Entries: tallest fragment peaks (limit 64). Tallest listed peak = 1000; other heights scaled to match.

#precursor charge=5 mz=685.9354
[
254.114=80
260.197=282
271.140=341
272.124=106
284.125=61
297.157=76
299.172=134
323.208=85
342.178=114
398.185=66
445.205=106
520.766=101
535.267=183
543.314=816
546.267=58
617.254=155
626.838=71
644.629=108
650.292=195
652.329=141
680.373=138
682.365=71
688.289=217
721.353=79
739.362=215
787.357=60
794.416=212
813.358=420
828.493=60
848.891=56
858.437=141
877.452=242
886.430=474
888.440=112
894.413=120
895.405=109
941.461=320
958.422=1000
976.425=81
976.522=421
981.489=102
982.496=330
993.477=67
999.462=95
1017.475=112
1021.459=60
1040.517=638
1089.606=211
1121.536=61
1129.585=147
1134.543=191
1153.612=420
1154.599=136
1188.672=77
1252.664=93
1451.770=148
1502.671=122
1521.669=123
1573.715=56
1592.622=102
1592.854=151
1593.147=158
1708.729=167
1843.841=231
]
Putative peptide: GNVAGDSKNDPPKEAESFMAQVIVM[Oxidation]NHPGEIK
Assignment confidence: fairly confident
Modified residues: oxidation on M25
Error: +0.4 ppm
Intensity explained: 56%
Backbone bonds with an ion: 14 of 31
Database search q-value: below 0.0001
From protein: Elongation factor 1-alpha (G4VAD2)
Position in protein: 327-358
Taxon: Schistosoma mansoni
Neutral mass: 3424.641 Da
Marked peaks:
[
254.114=80 <b3-NH3+>
260.197=282 <y2+>
271.140=341 <b3+>
272.124=106 <unknown>
284.125=61 <internal PGE>
297.157=76 <unknown>
299.172=134 <internal AQV>
323.208=85 <internal PPK>
342.178=114 <b4+>
398.185=66 <unknown>
445.205=106 <internal DSKN>
520.766=101 <y9++>
535.267=183 <unknown>
543.314=816 <y5+>
546.267=58 <unknown>
617.254=155 <unknown>
626.838=71 <y11++>
644.629=108 <unknown>
650.292=195 <unknown>
652.329=141 <internal PPKEAE>
680.373=138 <y6+>
682.365=71 <y12-NH3++>
688.289=217 <unknown>
721.353=79 <unknown>
739.362=215 <unknown>
787.357=60 <unknown>
794.416=212 <y7+>
813.358=420 <unknown>
828.493=60 <unknown>
848.891=56 <b17++>
858.437=141 <unknown>
877.452=242 <y8-CH4SO+>
886.430=474 <unknown>
888.440=112 <unknown>
894.413=120 <unknown>
895.405=109 <unknown>
941.461=320 <y8+>
958.422=1000 <b10+>
976.425=81 <unknown>
976.522=421 <y9-CH4SO+>
981.489=102 <unknown>
982.496=330 <unknown>
993.477=67 <unknown>
999.462=95 <unknown>
1017.475=112 <unknown>
1021.459=60 <unknown>
1040.517=638 <y9+>
1089.606=211 <y10-CH4SO+>
1121.536=61 <unknown>
1129.585=147 <unknown>
1134.543=191 <unknown>
1153.612=420 <y10+>
1154.599=136 <unknown>
1188.672=77 <y11-CH4SO+>
1252.664=93 <y11+>
1451.770=148 <y13+>
1502.671=122 <unknown>
1521.669=123 <unknown>
1573.715=56 <unknown>
1592.622=102 <unknown>
1592.854=151 <unknown>
1593.147=158 <unknown>
1708.729=167 <unknown>
1843.841=231 <b18+>
]

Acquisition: The sample comes from Schistosoma mansoni. Sample conditions: material: esophageal fragment; time: adult, 45 days after mouse infection. The proteins had been digested by trypsin.